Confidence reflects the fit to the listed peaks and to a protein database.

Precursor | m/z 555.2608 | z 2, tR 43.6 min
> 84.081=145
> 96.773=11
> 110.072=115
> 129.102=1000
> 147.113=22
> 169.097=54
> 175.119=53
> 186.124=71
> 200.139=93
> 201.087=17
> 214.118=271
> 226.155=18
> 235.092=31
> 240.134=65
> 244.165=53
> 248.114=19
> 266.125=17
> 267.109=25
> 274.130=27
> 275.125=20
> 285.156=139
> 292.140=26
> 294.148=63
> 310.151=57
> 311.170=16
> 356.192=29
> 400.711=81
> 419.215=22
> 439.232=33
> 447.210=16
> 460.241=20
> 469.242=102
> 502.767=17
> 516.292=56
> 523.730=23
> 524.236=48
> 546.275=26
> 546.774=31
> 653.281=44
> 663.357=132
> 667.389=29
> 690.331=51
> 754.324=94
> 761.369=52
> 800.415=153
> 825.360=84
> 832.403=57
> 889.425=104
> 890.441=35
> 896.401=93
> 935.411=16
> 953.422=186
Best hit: (+57.02)-VGAATETEM(+15.99)K, 85%; something else, 15%
PTMs: carbamidomethylation on the N-terminus and oxidation on M9 | Calculated monoisotopic mass: 1108.5070 Da | Precursor mass error: +0.0 ppm | Share of listed intensity explained: 65% | Cleavages seen: 8 of 9 | Measured neutral mass: 1108.507 Da
Peaks accounted for: 84.081 Imm-K-NH3, 129.102 a(1), 147.113 y(1), 186.124 a(2), 214.118 b(2), 285.156 b(3), 294.148 y(2), 356.192 b(4), 439.232 b(5)-H2O, 460.241 y(4)-CH4SO, 524.236 y(4), 653.281 y(5), 690.331 y(6)-CH4SO, 754.324 y(6), 761.369 y(7)-CH4SO, 825.360 y(7), 832.403 y(8)-CH4SO, 889.425 y(9)-CH4SO, 896.401 y(8), 935.411 y(9)-H2O, 953.422 y(9)

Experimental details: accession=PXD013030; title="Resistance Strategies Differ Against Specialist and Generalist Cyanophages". Sample details: organism: Synechococcus; treatment: cyanophage infection. The protein sample was treated with trypsin for digestion. Setup: Q Exactive, HCD.